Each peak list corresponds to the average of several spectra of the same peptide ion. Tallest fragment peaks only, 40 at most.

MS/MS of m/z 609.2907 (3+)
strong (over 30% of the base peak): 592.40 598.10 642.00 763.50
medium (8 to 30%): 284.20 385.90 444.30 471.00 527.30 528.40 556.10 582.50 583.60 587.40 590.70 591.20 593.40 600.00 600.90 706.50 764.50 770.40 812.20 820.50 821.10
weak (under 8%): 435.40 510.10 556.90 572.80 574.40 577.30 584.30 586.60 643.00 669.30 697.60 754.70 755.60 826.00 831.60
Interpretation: WNNEVQDAVTSHNVGR
Estimated confidence: 99%
Could also be: none in contention
Modifications: none
Formula: C76H116N26O27
Share of listed intensity explained: 47%
Cleavages seen: 11 of 15
Protein: Probable coatomer subunit gamma (sec21, P87140)
Position in protein: 174-189
Residues whose order the peaks leave open: H12-R16
Fragment ions: [(284.20, "b2-NH3"), (385.90, "y7^2+"), (435.40, "y8^2+"), (471.00, "y9^2+"), (528.40, "y10^2+"), (582.50, "y5"), (592.40, "y11^2+"), (642.00, "y12^2+"), (669.30, "y6"), (706.50, "y13^2+"), (763.50, "y14^2+"), (770.40, "y7"), (820.50, "y15^2+")]

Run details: The sample analysed here came from Schizosaccharomyces pombe. Method used for fragmentation: CID. Fragment m/z values are accurate only to about 0.5.